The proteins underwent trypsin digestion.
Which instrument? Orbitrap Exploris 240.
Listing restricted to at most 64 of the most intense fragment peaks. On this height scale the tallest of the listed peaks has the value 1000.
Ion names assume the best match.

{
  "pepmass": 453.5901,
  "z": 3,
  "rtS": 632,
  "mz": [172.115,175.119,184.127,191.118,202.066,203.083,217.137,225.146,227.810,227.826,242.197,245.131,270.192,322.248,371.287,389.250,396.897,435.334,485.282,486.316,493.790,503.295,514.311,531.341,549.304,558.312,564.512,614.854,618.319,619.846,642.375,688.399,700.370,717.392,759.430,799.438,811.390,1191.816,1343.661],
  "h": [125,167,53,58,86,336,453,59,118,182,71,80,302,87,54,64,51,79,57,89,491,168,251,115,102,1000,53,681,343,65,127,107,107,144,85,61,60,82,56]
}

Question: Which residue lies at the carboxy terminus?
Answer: Arginine (R)

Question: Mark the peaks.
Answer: y1 +R 175.119, y3 +TL 389.250, y4 +N 503.295, y5 +D 618.319, y6 +V 717.392, b2 +RL 270.192, b3(2+) +P 184.127, b4 +F 514.311, b5 +Q 642.375, y4-H2O 485.282, y6-NH3 700.370, a2 242.197, a4 486.316

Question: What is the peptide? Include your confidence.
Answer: {"RLPFQVDNTLR": "almost certain"}

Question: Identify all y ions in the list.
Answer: y1, y3, y4, y5 and y6.

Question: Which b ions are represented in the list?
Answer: b2, b3, b4 and b5.

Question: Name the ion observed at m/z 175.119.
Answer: That's y1 at m/z 175.119, in other words the last residue (R), charge 1+.